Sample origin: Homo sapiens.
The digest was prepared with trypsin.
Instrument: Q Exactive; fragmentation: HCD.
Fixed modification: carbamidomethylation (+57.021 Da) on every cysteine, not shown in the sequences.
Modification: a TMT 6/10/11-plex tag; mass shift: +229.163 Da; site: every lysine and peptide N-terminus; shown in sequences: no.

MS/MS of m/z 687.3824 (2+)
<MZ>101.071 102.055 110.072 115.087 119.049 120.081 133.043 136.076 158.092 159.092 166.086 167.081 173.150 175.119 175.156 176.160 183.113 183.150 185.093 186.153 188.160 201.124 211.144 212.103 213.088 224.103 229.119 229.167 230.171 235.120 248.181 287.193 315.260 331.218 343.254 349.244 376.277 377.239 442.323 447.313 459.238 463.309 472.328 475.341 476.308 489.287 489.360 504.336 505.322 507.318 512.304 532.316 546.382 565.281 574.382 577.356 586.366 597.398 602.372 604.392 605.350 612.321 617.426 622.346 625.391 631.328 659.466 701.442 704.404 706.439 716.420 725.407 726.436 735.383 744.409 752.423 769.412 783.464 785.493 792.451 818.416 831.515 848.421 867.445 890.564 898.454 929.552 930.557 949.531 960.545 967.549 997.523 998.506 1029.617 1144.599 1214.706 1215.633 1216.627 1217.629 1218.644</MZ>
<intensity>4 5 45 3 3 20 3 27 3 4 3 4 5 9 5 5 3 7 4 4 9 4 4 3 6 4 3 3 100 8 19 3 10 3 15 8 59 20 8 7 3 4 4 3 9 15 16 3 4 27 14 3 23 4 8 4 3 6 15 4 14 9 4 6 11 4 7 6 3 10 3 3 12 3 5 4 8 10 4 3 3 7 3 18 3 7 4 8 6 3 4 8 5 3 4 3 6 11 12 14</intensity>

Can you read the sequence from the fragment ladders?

A precursor at m/z 687.3824 with charge 2+ means a neutral mass of 1372.750 Da.

y-ion series, C-terminus onward, starting at 19.018 (water plus a proton):
y1 376.277: +357.259 = K(+229.16)
y2 507.318: +131.041 = M
y3 622.346: +115.028 = D
y4 769.412: +147.066 = F
y5 898.454: +129.042 = E
y6 997.523: +99.069 = V
Delta (MH+ - last y): 376.23 = F with the terminal +229.16

Here is the b series, read from the N-terminus and starting from a proton (1.007):
b1 377.239: +376.232 = F with the terminal +229.16
b2 476.308: +99.069 = V
b3 605.350: +129.042 = E
b4 752.423: +147.073 = F
b5 867.445: +115.022 = D
Subtracting water and the last b ion from MH+: 488.30 = maybe K(+229.16) + M; order not shown

Peptide match FVEFDMK; calc. mass 1372.747 Da.

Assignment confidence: confident
Fragment assignments: whole tag 230.171, y1 376.277, y2 507.318, b1 377.239, immonium F 120.081, b5 867.445, b3 605.350, b2 476.308, a1 349.244, y4 769.412, y6 997.523, y5 898.454, y3 622.346, immonium E 102.055, b4 752.423, a3 577.356